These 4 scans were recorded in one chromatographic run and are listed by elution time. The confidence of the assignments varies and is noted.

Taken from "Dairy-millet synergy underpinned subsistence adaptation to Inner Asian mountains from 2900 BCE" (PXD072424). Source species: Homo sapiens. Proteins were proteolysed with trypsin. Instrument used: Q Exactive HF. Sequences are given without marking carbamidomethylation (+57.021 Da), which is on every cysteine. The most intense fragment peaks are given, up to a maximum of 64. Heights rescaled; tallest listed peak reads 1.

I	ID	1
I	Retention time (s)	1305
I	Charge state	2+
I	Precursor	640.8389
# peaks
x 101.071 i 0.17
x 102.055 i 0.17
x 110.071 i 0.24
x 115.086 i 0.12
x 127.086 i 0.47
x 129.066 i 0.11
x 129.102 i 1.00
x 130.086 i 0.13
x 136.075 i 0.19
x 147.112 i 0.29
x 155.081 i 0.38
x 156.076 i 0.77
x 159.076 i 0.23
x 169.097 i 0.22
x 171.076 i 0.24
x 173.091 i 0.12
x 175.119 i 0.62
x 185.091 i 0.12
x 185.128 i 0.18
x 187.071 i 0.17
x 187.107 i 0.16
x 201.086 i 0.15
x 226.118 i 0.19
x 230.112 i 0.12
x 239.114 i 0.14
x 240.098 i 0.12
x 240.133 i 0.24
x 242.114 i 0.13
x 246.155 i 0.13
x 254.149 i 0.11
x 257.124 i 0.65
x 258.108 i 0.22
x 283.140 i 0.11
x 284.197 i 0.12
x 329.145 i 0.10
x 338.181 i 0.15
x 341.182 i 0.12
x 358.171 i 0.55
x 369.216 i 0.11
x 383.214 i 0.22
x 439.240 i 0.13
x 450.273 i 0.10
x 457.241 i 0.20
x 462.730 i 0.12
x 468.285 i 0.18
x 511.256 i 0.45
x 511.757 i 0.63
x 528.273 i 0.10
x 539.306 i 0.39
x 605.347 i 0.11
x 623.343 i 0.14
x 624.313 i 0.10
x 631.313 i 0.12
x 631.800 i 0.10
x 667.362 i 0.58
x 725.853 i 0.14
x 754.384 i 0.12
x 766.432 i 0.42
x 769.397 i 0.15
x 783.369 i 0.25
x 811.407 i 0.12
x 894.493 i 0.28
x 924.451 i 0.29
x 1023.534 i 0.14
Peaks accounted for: y1 = 175.12 | y6 = 667.36 | y7 = 766.43 | y5 = 539.31 | y8 = 894.49 | Imm-H = 110.07 | b3-18 = 240.13 | y3 = 383.21 | b2-18 = 169.10 | Imm-Q = 101.07 | b2 = 187.11 | y9 = 1023.53 | y2 = 246.16 | y8-17^2+ = 439.24 | internal AQ[+0.9840]Q = 329.15
Suggested sequence: VSAQ[+0.9840]QVQGVHAR
Confidence: fairly high
Other contenders: none close
Molecular formula: C53H89N19O18 | Calculated monoisotopic mass: 1279.6633 Da | Precursor mass error: -0.0 ppm | Share of listed intensity explained: 27% | From protein: Secreted phosphoprotein 24 (SPP2, Q13103) | Location: 122-133 | Species: Homo sapiens

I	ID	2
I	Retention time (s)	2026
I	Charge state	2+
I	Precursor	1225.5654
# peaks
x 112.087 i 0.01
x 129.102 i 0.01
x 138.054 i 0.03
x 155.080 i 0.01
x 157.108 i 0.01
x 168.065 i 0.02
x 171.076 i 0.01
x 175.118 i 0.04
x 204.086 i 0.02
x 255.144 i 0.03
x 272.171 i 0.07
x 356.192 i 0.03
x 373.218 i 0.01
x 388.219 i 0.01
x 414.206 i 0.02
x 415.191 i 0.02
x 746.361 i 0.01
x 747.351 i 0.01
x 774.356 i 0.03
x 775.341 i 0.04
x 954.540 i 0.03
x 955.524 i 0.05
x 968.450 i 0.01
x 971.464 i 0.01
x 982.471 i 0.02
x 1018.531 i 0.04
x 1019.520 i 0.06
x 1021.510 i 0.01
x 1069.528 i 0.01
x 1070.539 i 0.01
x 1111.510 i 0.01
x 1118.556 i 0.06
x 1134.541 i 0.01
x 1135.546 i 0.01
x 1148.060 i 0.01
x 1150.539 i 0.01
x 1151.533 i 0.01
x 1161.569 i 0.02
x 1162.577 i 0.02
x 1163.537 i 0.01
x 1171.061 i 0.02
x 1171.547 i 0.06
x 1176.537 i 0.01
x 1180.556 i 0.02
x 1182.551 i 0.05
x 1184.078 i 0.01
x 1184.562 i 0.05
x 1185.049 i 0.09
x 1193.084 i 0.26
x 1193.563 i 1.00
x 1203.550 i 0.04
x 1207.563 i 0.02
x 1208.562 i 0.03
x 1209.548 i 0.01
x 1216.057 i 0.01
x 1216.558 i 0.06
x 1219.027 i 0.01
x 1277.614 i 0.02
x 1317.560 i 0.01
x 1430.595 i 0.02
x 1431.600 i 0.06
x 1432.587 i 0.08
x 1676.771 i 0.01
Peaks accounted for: y2 = 272.17 | precursor-17^2+ = 1216.56 | b12 = 1431.60 | y1 = 175.12 | b6 = 775.34 | y9 = 1018.53 | y2-17 = 255.14 | y3-17 = 356.19 | y9-64 = 954.54 | b3 = 415.19 | y1-18 = 157.11 | precursor-18^2+ = 1216.06 | y3 = 373.22 | Imm-R-17 = 112.09 | b8 = 971.46
Suggested sequence: RQ[+0.9840]ECSIPVCGQDQVTVAM[+15.9949]TPR at M+1
Confidence: very low
Other contenders: RQ[+0.9840]ECSIPVCGQDQ[+0.9840]VTVAM[+15.9949]TPR (very low); RQECSIPVCGQ[+0.9840]DQ[+0.9840]VTVAM[+15.9949]TPR (very low); RQECSIPVCGQDQ[+0.9840]VTVAM[+15.9949]TPR at M+1 (very low)

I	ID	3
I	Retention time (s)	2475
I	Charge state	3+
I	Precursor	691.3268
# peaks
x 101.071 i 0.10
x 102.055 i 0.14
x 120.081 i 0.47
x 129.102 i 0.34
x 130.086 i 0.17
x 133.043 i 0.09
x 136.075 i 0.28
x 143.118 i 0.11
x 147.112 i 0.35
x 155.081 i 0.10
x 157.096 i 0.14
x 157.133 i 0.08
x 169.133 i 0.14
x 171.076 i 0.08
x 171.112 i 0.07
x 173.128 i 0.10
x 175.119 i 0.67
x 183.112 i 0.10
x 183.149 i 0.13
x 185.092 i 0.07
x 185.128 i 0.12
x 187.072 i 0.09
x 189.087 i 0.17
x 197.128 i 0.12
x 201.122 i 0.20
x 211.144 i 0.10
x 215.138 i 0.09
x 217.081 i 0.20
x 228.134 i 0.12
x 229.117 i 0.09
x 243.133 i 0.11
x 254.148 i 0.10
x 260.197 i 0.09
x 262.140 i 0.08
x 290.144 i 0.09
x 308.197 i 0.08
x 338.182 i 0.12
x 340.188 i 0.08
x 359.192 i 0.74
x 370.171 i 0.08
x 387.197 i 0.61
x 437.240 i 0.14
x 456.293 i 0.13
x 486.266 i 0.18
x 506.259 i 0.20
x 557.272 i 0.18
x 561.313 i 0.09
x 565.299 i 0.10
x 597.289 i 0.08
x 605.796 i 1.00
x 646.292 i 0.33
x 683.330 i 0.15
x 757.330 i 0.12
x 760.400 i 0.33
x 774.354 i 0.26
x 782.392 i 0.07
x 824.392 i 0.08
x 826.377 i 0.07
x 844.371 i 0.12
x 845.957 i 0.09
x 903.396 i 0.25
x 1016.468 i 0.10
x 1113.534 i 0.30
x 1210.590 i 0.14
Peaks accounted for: y10^2+ = 605.80 | y1 = 175.12 | y3 = 387.20 | y5 = 646.29 | y9 = 1113.53 | y6 = 774.35 | y7 = 903.40 | internal LS = 201.12 | b2 = 217.08 | y4 = 486.27 | y9^2+ = 557.27 | a2 = 189.09 | y10 = 1210.59 | internal SP-28 = 157.10 | internal VP-28 = 169.13 | internal PPLE = 437.24 | Imm-E = 102.06 | internal PL-28 = 183.15 | b9-18 = 844.37 | internal VP = 197.13 | b8-18 = 757.33 | internal LE = 243.13 | internal LS-18 = 183.11 | Imm-Q = 101.07 | internal PPLEQ = 565.30 | internal PL = 211.14 | internal LS-28 = 173.13 | internal EG = 187.07 | internal LE-28 = 215.14 | Imm-C(cam) = 133.04 | y2 = 290.14 | internal N[+0.9840]L = 229.12 | y3-17 = 370.17 | y10-17^2+ = 597.29 | internal PPL = 308.20 | internal PLE = 340.19 | internal SP = 185.09
Suggested sequence: SEGSSVN[+0.9840]LSPPLEQCVPDR
Confidence: fairly high
Other contenders: none close
Molecular formula: C85H138N24O34S | Calculated monoisotopic mass: 2070.9528 Da | Precursor mass error: +2.8 ppm | Share of listed intensity explained: 59% | From protein: Prothrombin (F2, P00734) | Location: 199-217 | Species: Homo sapiens

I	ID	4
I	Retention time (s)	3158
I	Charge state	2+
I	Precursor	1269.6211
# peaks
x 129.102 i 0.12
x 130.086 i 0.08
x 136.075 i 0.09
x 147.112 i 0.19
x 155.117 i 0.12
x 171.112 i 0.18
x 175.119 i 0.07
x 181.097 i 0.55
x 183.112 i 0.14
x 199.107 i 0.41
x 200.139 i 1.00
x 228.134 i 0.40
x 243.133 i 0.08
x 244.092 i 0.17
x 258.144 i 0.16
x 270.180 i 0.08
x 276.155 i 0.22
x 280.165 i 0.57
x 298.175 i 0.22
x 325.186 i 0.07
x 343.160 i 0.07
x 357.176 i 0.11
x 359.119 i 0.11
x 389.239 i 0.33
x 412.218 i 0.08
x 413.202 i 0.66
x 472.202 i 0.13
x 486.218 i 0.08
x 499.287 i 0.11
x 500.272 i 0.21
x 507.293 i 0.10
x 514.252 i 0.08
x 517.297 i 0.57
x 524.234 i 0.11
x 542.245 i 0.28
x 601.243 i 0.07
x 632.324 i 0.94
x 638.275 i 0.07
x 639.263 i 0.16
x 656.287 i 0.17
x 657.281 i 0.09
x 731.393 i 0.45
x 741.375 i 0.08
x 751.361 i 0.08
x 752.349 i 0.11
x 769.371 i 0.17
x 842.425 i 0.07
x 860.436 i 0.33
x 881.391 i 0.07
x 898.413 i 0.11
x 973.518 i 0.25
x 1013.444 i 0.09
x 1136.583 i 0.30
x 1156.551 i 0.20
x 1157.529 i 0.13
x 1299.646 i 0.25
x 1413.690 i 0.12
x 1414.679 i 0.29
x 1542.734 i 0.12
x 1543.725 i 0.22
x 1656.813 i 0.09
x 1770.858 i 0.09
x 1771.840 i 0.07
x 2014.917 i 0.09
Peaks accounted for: a2 = 200.14 | y5 = 632.32 | internal PTV-18 = 280.17 | y4 = 517.30 | internal PT-18 = 181.10 | y6 = 731.39 | internal PT = 199.11 | b2 = 228.13 | y3 = 389.24 | y7 = 860.44 | y9 = 1136.58 | y11 = 1414.68 | y8 = 973.52 | y10 = 1299.65 | y12 = 1543.73 | y2 = 276.16 | internal PTV = 298.18 | y4-17 = 500.27 | y1 = 147.11 | internal PT-28 = 171.11 | internal NE = 244.09 | y2-18 = 258.14 | internal NLEN[+0.9840] = 472.20 | y1-18 = 129.10 | y4-18 = 499.29 | internal ENL = 357.18 | b5-18 = 507.29 | Imm-Y = 136.08 | y1-17 = 130.09 | internal PTVN = 412.22 | internal LE = 243.13 | b7-17 = 751.36 | internal ENLE = 486.22 | b3 = 325.19 | y7-18 = 842.43 | internal VNE = 343.16
Suggested sequence: NIPTVNENLEN[+0.9840]YYLEVN[+0.9840]QLEK
Confidence: low
Other contenders: NIPTVN[+0.9840]ENLENYYLEVN[+0.9840]QLEK (low)
From protein: Lumican (LUM, P51884) | Location: 268-288 | Species: Homo sapiens